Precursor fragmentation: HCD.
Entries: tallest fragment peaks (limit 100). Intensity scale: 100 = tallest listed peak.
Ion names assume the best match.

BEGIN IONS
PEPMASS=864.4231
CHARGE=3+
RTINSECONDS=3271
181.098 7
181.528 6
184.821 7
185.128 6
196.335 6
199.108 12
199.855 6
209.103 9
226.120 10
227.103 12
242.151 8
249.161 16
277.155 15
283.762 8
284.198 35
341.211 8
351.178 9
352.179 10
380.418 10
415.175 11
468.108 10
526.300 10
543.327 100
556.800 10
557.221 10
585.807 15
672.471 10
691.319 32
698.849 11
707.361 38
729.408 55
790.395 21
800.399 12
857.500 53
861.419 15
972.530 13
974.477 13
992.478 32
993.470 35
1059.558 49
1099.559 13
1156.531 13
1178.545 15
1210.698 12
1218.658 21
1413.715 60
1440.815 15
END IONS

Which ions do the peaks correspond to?
543.327 is y5, 1413.715 is y12, 729.408 is y6, 857.500 is y7, 1059.558 is y9, 707.361 is y12^2, 992.478 is b8, 691.319 is b5, 790.395 is b6, 249.161 is a2, 585.807 is y10-17^2, 861.419 is b7, 1178.545 is b9, 277.155 is b2, 972.530 is y8, 227.103 is int. PE, 800.399 is y13^2, 199.108 is int. PT, 415.175 is int. YNH, 698.849 is y12-17^2, 557.221 is int. PEQSD, 526.300 is y5-17, 351.178 is int. NHV, 181.098 is int. PT-18

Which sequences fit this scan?
1. YLYNHVAMWPEQSDKWPTAVR - confident, 99%